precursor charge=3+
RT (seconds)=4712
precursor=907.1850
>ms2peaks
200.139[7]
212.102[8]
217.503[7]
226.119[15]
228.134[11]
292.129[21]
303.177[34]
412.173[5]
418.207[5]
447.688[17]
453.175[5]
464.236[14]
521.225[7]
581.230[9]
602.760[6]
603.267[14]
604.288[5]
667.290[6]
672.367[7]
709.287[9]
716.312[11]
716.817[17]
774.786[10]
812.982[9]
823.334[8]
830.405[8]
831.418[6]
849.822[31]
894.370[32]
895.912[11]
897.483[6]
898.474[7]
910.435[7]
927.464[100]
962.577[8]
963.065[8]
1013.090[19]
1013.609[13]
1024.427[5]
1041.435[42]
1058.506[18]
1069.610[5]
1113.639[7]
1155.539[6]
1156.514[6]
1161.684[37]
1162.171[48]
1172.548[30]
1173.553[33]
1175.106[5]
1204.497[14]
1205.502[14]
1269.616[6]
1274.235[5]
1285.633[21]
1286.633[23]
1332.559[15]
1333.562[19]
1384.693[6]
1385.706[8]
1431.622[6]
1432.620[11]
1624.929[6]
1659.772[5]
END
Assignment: ATPGAPSLTSVIPTAVERLKEQNLVK
Est. probability: 0.60
Peak identities: 812.98 y14²⁺ | 849.82 y24³⁺ | 962.58 y17²⁺ | 1013.09 y18²⁺ | 1069.61 y19²⁺ | 1161.68 y21²⁺ | 1274.24 y24²⁺ | 1624.93 y14

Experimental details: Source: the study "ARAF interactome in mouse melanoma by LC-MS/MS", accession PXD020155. The sample was taken from Mus musculus. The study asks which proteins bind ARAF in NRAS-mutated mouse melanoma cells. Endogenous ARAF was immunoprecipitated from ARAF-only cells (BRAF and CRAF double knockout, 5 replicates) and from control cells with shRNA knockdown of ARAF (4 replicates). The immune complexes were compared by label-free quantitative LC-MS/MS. NP40 lysis; anti-ARAF immunoprecipitation with protein-A magnetic beads; on-bead trypsin/LysC digestion; C18 StageTip desalting; nanoLC on a 50 cm C18 column; Q Exactive HF-X, data-dependent top-20 HCD, label-free. Sample conditions: strain: NRAS-mutated mouse melanoma cells; material: cultured melanoma cells; medium: HAM F-12 with 10% fetal bovine serum; extract: anti-ARAF immunoprecipitation, on-bead tryptic digest. Protein cleavage by trypsin. MS/MS on Q Exactive HF-X, fragmentation by HCD.